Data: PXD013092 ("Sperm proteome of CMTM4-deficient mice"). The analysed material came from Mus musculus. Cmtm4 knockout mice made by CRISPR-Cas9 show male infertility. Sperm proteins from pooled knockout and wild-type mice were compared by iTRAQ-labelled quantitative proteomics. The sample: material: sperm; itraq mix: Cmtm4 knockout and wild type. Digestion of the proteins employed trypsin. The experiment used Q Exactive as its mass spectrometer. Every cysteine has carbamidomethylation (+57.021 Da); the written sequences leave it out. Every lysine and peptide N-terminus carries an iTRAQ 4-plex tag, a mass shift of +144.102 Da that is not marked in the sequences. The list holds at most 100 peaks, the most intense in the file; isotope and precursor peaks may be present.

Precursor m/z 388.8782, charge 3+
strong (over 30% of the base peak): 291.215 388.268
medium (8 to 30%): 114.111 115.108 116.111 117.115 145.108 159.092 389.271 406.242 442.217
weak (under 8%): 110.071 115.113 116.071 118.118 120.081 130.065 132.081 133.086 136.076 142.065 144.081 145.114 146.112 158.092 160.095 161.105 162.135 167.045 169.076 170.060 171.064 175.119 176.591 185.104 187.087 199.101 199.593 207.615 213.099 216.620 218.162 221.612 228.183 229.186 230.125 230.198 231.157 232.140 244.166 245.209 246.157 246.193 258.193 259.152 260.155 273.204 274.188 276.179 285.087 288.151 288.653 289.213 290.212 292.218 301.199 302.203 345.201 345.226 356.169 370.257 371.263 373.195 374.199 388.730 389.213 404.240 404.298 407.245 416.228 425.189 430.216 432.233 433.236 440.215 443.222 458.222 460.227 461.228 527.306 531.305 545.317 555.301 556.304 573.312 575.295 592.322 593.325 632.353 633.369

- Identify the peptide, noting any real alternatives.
  NNSLWDK
Est. probability: 99%

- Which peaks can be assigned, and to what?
  291.215 (y1), 116.111 (reporter), 117.115 (reporter), 115.108 (reporter), 114.111 (reporter), 159.092 (immonium W), 442.217 (b3-H2O), 145.108 (intact tag), 406.242 (y2), 460.227 (b3), 373.195 (b2), 432.233 (a3), 259.152 (b1), 592.322 (y3), 292.218 (y1 isotope), 288.151 (y3-NH3++), 443.222 (b3-H2O isotope), 160.095 (immonium W isotope), 345.201 (a2), 555.301 (b4-H2O), 407.245 (y2 isotope), 274.188 (y1-NH3), 593.325 (y3 isotope), 461.228 (b3 isotope), 374.199 (b2 isotope), 545.317 (a4), 575.295 (y3-NH3), 231.157 (a1), 115.113 (reporter), 573.312 (b4), 433.236 (a3 isotope), 273.204 (y1-H2O), 118.118 (reporter isotope), 288.653 (y3-NH3++ isotope), 260.155 (b1 isotope), 556.304 (b4-H2O isotope), 356.169 (b2-NH3), 146.112 (intact tag isotope)